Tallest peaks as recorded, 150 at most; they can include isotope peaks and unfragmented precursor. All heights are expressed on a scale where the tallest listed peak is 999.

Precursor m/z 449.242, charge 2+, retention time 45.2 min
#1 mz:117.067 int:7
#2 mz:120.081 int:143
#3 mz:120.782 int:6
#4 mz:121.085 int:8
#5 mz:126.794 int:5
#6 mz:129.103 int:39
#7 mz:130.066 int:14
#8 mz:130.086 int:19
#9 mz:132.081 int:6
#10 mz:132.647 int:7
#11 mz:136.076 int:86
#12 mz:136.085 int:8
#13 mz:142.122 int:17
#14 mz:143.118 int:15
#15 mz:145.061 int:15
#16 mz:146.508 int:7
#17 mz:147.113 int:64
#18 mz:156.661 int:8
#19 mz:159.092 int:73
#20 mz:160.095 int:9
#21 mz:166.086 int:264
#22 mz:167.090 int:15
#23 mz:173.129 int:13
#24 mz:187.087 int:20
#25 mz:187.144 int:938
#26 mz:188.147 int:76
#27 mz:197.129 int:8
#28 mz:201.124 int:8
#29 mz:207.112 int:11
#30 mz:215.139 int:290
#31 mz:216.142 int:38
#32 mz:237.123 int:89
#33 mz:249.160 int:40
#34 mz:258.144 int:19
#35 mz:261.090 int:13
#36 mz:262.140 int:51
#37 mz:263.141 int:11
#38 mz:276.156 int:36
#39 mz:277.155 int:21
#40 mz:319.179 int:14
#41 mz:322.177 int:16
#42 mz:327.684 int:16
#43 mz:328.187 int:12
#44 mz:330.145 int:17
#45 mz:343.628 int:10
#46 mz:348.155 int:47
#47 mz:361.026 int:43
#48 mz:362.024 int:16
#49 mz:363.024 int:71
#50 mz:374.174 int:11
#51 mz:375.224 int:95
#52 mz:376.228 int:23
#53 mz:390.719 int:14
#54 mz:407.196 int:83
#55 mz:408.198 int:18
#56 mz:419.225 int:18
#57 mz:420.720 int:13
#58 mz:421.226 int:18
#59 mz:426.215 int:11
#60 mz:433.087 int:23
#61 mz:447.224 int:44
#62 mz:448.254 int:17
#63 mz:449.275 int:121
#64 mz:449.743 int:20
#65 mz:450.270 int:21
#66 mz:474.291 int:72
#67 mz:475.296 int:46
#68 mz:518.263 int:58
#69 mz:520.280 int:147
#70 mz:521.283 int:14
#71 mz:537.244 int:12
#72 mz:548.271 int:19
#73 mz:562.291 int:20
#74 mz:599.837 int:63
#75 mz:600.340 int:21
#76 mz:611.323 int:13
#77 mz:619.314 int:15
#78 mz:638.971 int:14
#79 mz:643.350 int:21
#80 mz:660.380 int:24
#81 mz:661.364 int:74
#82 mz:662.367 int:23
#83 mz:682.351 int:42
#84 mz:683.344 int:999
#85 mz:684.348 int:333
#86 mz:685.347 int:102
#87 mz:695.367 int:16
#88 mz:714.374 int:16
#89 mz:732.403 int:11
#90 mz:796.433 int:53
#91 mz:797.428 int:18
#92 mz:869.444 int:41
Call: TLYLMEK (secure)
Modified residues: none; Molecular formula: C41H68N8O12S; Share of listed intensity explained: 61%; Backbone bonds with an ion: 6 of 6
Assigned peaks: 129.103 [y1-H2O], 130.086 [y1-NH3], 136.076 [Y immonium], 147.113 [y1], 187.144 [a2], 188.147 [a2 isotope], 197.129 [b2-H2O], 215.139 [b2], 216.142 [b2 isotope], 249.160 [int. LY-CO], 258.144 [y2-H2O], 261.090 [int. ME], 276.156 [y2], 277.155 [int. LY], 374.174 [int. LME], 407.196 [y3], 408.198 [int. YLM], 520.280 [y4], 521.283 [int. LYLM], 683.344 [y5], 684.348 [y5 isotope], 685.347 [y5 2nd isotope], 796.433 [y6]

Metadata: The material is from Homo sapiens. Fragmented using HCD.